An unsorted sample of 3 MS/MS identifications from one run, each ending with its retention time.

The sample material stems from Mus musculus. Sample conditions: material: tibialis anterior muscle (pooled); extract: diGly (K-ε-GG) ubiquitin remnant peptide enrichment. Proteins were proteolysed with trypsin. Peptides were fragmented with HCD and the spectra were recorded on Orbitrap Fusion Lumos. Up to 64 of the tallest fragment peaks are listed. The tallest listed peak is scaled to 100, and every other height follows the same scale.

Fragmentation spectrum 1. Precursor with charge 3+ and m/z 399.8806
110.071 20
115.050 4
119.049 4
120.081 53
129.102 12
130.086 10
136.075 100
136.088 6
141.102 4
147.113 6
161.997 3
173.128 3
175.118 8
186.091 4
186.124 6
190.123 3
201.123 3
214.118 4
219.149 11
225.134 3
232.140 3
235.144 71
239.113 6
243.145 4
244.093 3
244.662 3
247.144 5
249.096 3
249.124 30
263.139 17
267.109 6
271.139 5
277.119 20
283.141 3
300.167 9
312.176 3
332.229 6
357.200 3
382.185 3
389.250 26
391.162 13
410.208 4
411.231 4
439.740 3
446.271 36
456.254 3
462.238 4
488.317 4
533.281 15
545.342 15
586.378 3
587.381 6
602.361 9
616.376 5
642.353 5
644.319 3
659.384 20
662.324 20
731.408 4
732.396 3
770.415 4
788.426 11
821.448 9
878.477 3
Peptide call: YVFENVGK(gg)K
How sure: 99%
Assignments: 120.081 imm F, 129.102 y1-H2O, 130.086 y1-NH3, 136.075 imm Y, 147.113 y1, 186.124 int(NV-CO), 214.118 int(NV), 219.149 int(VF-CO), 235.144 a2, 244.093 int(EN), 247.144 int(VF), 249.124 int(FE-CO), 263.139 b2, 271.139 int(NVG), 277.119 int(FE), 300.167 int(GK(gg)), 389.250 y2, 391.162 int(FEN), 410.208 b3, 446.271 y3, 545.342 y4, 642.353 y5-NH3, 659.384 y5, 770.415 y6-H2O, 788.426 y6
Recorded at 32.2 min

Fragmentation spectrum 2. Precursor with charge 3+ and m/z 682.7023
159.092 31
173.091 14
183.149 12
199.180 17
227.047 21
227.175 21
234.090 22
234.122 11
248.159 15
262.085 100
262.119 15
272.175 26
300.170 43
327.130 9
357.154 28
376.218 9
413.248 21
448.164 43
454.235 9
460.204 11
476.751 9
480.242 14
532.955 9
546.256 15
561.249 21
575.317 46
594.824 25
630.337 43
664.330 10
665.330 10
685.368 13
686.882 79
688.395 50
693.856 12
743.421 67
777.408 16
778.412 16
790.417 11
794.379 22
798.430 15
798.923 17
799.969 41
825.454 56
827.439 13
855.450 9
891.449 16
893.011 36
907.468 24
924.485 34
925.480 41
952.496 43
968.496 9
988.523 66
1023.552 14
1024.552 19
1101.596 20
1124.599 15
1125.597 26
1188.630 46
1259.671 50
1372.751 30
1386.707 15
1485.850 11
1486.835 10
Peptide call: TC(cam)WLILASIYHLGAAGATK
How sure: 99%
Assignments: 159.092 imm W, 173.091 int(AT), 199.180 int(LI-CO), 227.175 int(LI), 234.090 a2, 248.159 y2, 262.085 b2, 272.175 int(WL-CO), 300.170 int(WL), 376.218 y4, 448.164 b3, 561.249 b4, 575.317 y7, 594.824 y12++, 630.337 y13++, 686.882 y14++, 688.395 y8, 743.421 y15++, 799.969 y16++, 825.454 y9, 855.450 b16-H2O++, 893.011 y17++, 988.523 y10, 1101.596 y11, 1188.630 y12, 1259.671 y13, 1372.751 y14, 1485.850 y15
Recorded at 75.5 min

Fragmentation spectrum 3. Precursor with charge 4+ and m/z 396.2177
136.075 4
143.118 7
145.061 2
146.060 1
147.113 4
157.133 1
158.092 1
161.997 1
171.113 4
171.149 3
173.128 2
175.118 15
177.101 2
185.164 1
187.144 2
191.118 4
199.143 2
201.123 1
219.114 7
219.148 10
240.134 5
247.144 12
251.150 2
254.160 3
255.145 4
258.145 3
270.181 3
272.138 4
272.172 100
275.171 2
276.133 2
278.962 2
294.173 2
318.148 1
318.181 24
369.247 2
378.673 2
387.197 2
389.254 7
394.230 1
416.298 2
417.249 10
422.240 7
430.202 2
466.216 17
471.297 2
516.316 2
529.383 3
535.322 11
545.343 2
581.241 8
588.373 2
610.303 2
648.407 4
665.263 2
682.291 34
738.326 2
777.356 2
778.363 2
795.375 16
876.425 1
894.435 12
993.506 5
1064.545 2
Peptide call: VFAVVITDGRHDPR
How sure: 99%
Assignments: 143.118 int(AV-CO), 158.092 y1-NH3, 171.113 int(AV), 171.149 int(VV-CO), 175.118 y1, 191.118 int(FA-CO), 199.143 int(VV), 219.114 int(FA), 219.148 a2, 247.144 b2, 254.160 y2-H2O, 255.145 y2-NH3, 270.181 int(AVV), 272.172 y2, 318.181 b3, 387.197 y3, 389.254 a4, 417.249 b4, 430.202 int(TDGR), 466.216 int(DGRH), 516.316 b5
Recorded at 42.8 min